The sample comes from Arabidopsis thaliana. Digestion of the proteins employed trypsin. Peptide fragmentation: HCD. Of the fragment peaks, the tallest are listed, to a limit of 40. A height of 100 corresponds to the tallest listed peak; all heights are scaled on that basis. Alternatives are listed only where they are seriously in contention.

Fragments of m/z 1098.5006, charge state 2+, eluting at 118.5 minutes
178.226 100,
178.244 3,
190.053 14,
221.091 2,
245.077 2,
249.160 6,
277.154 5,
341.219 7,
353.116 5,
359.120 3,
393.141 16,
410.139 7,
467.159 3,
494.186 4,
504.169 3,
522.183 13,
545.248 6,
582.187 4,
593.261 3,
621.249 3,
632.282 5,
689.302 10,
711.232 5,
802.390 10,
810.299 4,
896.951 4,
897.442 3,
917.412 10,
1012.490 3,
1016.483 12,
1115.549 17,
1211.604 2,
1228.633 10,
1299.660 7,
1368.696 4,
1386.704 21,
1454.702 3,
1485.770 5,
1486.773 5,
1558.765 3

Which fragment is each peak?
m/z 1386.704: y(13)
m/z 1115.549: y(10)
m/z 393.141: internal YGGD
m/z 190.053: b(1)
m/z 1016.483: y(9)
m/z 1228.633: y(11)
m/z 917.412: y(8)
m/z 802.390: y(7)
m/z 689.302: y(6)
m/z 1299.660: y(12)
m/z 410.139: b(3)
m/z 545.248: y(4)
m/z 1486.773: y(14) M+1
m/z 1485.770: y(14)
m/z 353.116: b(2)
m/z 711.232: b(6)
m/z 632.282: y(5)
m/z 1368.696: y(13)-H2O
m/z 810.299: b(7)
m/z 582.187: b(5)
m/z 359.120: internal GGDE
m/z 467.159: b(4)
m/z 245.077: internal DE
m/z 1211.604: y(11)-NH3
m/z 221.091: internal YG

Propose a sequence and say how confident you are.
[Acetyl]-M[Oxidation]YGGDEVSAIVVDLGSHTC[Carbamidomethyl]K
Estimated confidence: 99%
Close rivals: n/a

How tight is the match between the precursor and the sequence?
The calculated value is m/z 1098.5010, and the resulting error is -0.4 ppm.

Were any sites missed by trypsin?
It has none.